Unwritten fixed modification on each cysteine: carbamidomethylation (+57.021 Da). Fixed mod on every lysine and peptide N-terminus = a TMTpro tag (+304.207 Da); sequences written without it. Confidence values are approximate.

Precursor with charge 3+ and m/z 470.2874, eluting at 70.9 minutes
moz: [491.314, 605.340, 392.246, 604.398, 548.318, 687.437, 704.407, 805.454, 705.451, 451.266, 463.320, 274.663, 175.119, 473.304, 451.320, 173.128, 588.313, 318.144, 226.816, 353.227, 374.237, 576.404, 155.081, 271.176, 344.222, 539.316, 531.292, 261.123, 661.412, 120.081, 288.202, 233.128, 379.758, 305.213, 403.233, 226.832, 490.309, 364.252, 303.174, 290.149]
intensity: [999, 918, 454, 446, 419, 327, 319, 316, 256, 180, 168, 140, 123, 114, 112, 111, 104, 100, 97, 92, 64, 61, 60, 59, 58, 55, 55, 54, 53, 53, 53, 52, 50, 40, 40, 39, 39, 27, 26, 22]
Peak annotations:
175.12: y1 +R
288.20: y2 +L
451.27: y3 +Y
548.32: y4 +P
274.66: y4^2+
605.34: y5 +G
303.17: y5^2+
704.41: y6 +V
805.45: y7 +T
403.23: y7^2+
392.25: b1 +S
491.31: b2 +V
604.40: b3 +I
705.45: b4 +T
271.18: y2-17
531.29: y4-17
588.31: y5-17
473.30: b2-18
687.44: b4-18
364.25: a1
463.32: a2
576.40: a3
155.08: internal GP
233.13: internal PY-28
261.12: internal PY
318.14: internal GPY
305.21: whole tag
Peptide call: SVITVGPYLR, probability 99%
Modifications: only the fixed ones | Molecular formula: C59[13C]7H110N14[15N]2O17 | Precursor error: -0.5 ppm | Explained intensity: 87% | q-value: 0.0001 | Neutral mass: 1407.840 Da

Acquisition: Proteolysis: trypsin. Mass spectrometer used: Orbitrap Fusion Lumos.